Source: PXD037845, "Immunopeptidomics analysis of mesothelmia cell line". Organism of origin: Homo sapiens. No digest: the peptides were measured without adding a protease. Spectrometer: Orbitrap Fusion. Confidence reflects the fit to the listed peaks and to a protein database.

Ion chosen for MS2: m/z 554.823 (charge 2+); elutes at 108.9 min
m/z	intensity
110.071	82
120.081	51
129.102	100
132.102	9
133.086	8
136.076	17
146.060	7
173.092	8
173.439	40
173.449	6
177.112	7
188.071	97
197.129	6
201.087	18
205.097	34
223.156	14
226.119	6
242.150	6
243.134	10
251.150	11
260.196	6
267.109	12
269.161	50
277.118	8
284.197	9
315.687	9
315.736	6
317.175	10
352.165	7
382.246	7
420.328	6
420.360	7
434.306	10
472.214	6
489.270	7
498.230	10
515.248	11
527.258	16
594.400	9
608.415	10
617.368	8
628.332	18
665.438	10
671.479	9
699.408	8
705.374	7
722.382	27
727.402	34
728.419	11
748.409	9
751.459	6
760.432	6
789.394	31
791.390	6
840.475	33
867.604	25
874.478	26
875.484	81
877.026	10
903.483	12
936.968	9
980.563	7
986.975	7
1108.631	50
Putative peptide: AEDKAIVIHI 0.99
Calculated monoisotopic mass: 1107.6288 Da; Bond coverage: 7 of 9; Protein: Interferon alpha/beta receptor 1 (IFNAR1, P17181); Residues: 137-146; Organism: Homo sapiens; Observed mass: 1107.631 Da
Fragment assignments: 132.102 y1+ +I; 269.161 y2+ +H; 382.246 y3+ +I; 594.400 y5+ +IV; 665.438 y6+ +A; 201.087 b2+ +AE; 515.248 b5+ +DKA; 628.332 b6+ +I; 727.402 b7+ +V; 840.475 b8+ +I; 489.270 b9++ +H; 251.150 y2-H2O+; 173.092 a2+; 699.408 a7+; 284.197 internal AIV; 110.071 immonium H